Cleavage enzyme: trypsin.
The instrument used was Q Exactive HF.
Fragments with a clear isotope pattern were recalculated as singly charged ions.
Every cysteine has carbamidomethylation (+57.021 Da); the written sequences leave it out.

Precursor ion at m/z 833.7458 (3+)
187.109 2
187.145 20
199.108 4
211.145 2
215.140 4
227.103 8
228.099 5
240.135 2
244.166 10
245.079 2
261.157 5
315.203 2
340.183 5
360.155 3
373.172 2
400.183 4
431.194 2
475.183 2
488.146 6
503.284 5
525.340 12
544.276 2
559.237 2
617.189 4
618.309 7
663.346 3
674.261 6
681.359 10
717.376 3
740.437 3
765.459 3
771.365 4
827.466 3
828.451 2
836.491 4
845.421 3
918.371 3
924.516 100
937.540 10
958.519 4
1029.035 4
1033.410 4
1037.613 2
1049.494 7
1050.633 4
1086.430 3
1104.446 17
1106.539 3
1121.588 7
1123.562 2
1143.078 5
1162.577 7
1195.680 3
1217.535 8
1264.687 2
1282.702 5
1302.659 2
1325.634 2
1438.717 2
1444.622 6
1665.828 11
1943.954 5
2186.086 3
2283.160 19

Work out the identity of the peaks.
187.109 b2; 187.145 internal-TL-CO; 211.145 internal-LP; 215.140 internal-TL; 240.135 b3-H2O; 244.166 y2; 315.203 y3; 360.155 internal-DPF; 373.172 b4; 400.183 internal-PSSQ; 431.194 internal-PFDA; 475.183 internal-DDPF; 525.340 y5; 544.276 internal-PFDAL; 559.237 b6; 674.261 b7; 740.437 y7; 827.466 y8; 918.371 b9; 924.516 y9; 1033.410 b10; 1037.613 y10; 1086.430 b11-H2O; 1104.446 b11; 1195.680 y12; 1217.535 b12; 1264.687 y13-H2O; 1282.702 y13; 1444.622 b15-H2O

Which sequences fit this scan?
{"VSADADDPFDALSGTLPSSQPLAPK": "99%"}

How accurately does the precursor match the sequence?
Theoretical m/z = 833.7465, thus error = -0.8 ppm.